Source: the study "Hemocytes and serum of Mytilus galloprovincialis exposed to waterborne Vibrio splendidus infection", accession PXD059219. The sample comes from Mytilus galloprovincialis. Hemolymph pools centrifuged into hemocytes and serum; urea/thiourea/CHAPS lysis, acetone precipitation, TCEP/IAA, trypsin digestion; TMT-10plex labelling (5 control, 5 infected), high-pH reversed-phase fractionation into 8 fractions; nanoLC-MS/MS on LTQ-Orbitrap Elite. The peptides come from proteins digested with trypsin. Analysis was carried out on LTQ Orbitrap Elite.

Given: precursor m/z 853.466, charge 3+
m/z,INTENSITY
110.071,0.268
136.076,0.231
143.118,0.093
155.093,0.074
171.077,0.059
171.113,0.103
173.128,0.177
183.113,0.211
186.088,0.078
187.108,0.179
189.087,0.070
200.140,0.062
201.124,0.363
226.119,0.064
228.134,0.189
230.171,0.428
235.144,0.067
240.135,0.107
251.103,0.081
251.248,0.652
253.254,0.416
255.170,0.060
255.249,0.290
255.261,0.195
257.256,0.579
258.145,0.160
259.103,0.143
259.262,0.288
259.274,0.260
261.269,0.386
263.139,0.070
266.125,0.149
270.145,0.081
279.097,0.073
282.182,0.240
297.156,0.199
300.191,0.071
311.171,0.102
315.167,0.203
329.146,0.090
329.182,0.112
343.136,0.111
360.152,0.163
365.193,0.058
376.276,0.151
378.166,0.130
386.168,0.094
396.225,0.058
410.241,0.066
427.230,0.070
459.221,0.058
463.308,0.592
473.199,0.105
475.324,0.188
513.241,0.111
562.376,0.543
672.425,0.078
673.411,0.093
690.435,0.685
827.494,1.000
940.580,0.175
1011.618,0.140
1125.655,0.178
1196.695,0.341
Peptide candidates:
  ISVAGVTSGNVDYVANAIHQVSK(tmt): 0.99
Mods: a TMT 6/10/11-plex tag on K23
Elemental formula: C109[13C]4H185N30[15N]O36
Calculated mass: 2557.3703 Da
Species: Mytilus galloprovincialis
Residues the ladder does not order: I1-S2, A4-V14
Annotation:
* 110.071 = immonium H
* 136.076 = immonium Y
* 143.118 = int(VA-CO)
* 171.077 = int(TS-H2O)
* 171.113 = int(VA)
* 173.128 = a2
* 183.113 = b2-H2O
* 186.088 = int(AN)
* 187.108 = int(SV)
* 189.087 = int(TS)
* 200.140 = int(QV-CO)
* 201.124 = b2
* 228.134 = int(QV)
* 230.171 = tag ion
* 235.144 = int(YV-CO)
* 240.135 = int(SVA-H2O)
* 251.103 = int(DY-CO)
* 258.145 = int(SVA)
* 259.103 = int(SGN)
* 263.139 = int(YV)
* 266.125 = int(HQ)
* 279.097 = int(DY)
* 282.182 = b3-H2O
* 297.156 = int(QVS-H2O)
* 300.191 = b3
* 315.167 = int(QVS)
* 329.146 = int(NVD)
* 329.182 = int(AGVT)
* 360.152 = int(TSGN)
* 365.193 = int(HQV)
* 376.276 = y1
* 378.166 = int(VDY)
* 386.168 = int(GNVD)
* 410.241 = b5-H2O
* 463.308 = y2
* 562.376 = y3
* 672.425 = y4-H2O
* 673.411 = y4-NH3
* 690.435 = y4
* 827.494 = y5
* 940.580 = y6
* 1011.618 = y7
* 1125.655 = y8
* 1196.695 = y9